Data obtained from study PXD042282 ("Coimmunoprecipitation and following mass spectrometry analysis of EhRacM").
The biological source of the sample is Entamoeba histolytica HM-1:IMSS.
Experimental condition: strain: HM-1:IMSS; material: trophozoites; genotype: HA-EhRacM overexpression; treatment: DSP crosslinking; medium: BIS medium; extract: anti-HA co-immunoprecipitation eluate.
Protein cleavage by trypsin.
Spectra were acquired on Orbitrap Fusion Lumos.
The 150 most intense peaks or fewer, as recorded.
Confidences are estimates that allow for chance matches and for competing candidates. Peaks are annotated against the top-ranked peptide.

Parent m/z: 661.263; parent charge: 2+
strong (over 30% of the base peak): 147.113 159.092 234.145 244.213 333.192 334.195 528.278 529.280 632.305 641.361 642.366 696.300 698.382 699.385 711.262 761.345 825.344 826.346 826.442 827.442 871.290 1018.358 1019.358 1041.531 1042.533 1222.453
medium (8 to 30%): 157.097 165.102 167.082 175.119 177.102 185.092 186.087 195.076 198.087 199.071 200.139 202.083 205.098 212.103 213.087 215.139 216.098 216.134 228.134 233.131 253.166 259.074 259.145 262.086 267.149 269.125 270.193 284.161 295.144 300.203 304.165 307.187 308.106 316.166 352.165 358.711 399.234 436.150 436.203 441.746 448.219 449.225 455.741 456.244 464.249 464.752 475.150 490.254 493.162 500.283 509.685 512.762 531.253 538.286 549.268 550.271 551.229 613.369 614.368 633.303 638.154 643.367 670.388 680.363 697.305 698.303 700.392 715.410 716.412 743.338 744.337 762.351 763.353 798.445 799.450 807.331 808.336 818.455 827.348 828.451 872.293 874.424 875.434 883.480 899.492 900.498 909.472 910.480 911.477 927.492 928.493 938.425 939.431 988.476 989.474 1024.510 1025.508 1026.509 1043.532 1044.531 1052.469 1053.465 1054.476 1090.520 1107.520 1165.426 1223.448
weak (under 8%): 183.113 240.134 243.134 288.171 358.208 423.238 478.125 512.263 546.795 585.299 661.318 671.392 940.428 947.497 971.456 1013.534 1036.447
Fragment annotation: 147.113 [y1+]; 234.145 [y2+]; 436.203 [y4+]; 551.229 [y5+]; 711.262 [y6+]; 871.290 [y7+]; 436.150 [y7++]; 1018.358 [y8+]; 509.685 [y8++]; 1165.426 [y9+]; 1222.453 [y10+]; 157.097 [b2+]; 304.165 [b3+]; 216.134 [y2-H2O+]; 352.165 [internal-GFF]; 478.125 [internal-C(cam)DSD]; 872.293 [y7+ isotope]; 1019.358 [y8+ isotope]; 1223.448 [y10+ isotope]
Peptide: VGFFC(cam)C(cam)DSDSK
Estimated confidence: very high
Theoretical neutral mass: 1320.5115 Da
Intensity explained: 18%
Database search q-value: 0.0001
Likely also present: LREELGQTNIEM(ox)TDWK, 3+, precursor 660.32. Ions: 270.193 [b2+]; 333.192 [y2+]; 399.234 [b3+]; 448.219 [y3+]; 528.278 [b4+]; 549.268 [y4+]; 641.361 [b5+]; 696.300 [y5+]; 698.382 [b6+]; 825.344 [y6+]; 826.442 [b7+]; 927.492 [b8+]; 938.425 [y7+]; 1041.531 [b9+]; 1052.469 [y8+]